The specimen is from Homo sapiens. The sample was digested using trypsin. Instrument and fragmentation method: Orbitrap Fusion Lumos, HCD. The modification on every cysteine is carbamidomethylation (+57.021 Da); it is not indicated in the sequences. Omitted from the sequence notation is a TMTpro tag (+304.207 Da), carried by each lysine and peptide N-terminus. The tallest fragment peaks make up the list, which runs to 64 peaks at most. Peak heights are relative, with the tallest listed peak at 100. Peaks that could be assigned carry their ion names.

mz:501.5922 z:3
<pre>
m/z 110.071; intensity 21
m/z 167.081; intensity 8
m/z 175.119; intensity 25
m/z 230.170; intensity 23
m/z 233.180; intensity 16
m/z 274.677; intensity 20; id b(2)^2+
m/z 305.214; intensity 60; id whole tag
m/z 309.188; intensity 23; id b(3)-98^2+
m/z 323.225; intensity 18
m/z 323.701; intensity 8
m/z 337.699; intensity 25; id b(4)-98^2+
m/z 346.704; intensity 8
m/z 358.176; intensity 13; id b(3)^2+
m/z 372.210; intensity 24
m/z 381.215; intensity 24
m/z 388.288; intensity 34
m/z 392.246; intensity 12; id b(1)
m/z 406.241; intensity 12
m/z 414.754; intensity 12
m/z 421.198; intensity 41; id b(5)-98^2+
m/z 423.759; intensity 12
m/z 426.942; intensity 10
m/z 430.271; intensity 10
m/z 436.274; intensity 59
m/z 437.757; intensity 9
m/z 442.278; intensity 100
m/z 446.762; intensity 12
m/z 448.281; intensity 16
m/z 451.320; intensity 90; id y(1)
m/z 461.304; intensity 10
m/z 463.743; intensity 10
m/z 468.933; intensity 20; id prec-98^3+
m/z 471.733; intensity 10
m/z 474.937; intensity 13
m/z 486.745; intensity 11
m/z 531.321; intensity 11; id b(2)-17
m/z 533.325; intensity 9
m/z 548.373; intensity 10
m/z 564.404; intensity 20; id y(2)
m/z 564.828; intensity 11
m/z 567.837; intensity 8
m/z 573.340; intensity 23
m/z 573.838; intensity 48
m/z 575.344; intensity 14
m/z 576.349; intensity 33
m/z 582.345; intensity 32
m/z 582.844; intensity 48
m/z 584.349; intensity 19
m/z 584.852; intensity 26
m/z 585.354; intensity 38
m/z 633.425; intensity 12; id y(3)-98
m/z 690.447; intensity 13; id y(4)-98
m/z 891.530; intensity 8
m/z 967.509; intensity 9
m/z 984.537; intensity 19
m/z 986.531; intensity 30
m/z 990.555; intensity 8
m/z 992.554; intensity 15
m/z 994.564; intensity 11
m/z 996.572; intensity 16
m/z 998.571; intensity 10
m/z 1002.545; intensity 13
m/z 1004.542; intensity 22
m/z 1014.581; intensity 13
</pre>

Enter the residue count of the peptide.
7 residues.

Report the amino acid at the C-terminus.
Lysine (K)

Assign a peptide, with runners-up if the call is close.
SRS(+79.97)GS(+79.97)IK (confidence 0.99)

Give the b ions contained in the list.
b1, b2 and b3.

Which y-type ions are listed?
y1 and y2.